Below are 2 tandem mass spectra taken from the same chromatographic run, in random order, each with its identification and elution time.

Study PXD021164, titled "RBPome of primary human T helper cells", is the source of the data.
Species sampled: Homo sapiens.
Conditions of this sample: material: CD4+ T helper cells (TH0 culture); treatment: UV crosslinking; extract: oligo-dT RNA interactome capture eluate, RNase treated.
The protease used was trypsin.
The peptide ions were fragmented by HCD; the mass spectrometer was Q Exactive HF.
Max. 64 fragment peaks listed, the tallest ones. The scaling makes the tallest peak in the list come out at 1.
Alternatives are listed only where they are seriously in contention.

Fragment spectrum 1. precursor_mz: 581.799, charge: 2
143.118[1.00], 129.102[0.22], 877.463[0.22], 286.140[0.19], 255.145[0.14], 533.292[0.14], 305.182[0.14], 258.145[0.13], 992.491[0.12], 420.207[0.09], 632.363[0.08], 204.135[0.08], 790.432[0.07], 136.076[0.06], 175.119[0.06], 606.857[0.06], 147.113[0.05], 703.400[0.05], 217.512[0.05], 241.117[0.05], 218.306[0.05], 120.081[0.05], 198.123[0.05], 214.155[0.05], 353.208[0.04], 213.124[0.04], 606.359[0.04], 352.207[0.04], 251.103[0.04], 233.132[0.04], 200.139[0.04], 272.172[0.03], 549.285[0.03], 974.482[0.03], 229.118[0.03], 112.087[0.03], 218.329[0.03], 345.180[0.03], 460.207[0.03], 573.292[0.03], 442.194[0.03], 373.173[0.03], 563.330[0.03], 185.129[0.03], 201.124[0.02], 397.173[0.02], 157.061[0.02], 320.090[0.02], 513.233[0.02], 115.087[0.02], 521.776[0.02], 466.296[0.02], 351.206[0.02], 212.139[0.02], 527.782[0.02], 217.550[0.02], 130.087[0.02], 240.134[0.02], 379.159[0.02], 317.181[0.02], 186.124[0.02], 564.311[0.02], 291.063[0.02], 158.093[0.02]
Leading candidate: [Carbamidomethyl]-LDSSAVLDTGK, highly likely
Peaks accounted for:
ion	m/z
a1	143.12
y1-H2O	129.10
y9	877.46
b2	286.14
y5	533.29
y3	305.18
a2	258.15
y10	992.49
y4	420.21
y6	632.36
y2	204.14
y8	790.43
y1	147.11
y7	703.40
y7²⁺	352.21
y10-H2O	974.48
internal LD	229.12
a3	345.18
b4	460.21
parent-NH3²⁺	573.29
b4-H2O	442.19
b3	373.17
internal LD-CO	201.12
b5-H2O	513.23
y1-NH3	130.09
y2-H2O	186.12
Retention time: 56.7 min

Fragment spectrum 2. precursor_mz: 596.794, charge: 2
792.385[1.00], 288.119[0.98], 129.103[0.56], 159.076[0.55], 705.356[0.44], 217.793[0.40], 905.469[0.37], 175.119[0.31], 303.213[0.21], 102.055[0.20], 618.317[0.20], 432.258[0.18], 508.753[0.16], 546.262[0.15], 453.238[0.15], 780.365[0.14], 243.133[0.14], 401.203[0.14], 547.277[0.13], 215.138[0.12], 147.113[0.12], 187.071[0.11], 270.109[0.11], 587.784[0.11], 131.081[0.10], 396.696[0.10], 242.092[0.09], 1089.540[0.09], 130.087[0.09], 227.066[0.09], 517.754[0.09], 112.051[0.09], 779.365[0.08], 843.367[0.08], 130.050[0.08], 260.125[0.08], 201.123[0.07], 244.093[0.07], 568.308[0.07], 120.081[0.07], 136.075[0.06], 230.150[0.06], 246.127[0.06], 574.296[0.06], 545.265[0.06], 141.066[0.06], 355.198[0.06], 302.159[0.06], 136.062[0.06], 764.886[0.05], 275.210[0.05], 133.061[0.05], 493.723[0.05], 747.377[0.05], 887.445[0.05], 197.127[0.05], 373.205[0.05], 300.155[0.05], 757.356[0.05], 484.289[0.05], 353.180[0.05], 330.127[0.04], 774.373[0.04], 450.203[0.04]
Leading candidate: TGELSSADEKR, almost certain
Peaks accounted for:
ion	m/z
y7	792.39
b3	288.12
b2	159.08
y6	705.36
y8	905.47
y1	175.12
y2	303.21
imm(E)	102.06
y5	618.32
y3	432.26
y9-H2O²⁺	508.75
y8²⁺	453.24
internal EL	243.13
b4	401.20
internal EL-CO	215.14
internal GE	187.07
b3-H2O	270.11
parent-H2O²⁺	587.78
a2	131.08
y7²⁺	396.70
y9²⁺	517.75
a3	260.13
internal LS	201.12
b2-H2O	141.07
a4	373.21
internal GEL	300.16
y6²⁺	353.18
y7-H2O	774.37
Retention time: 37.6 min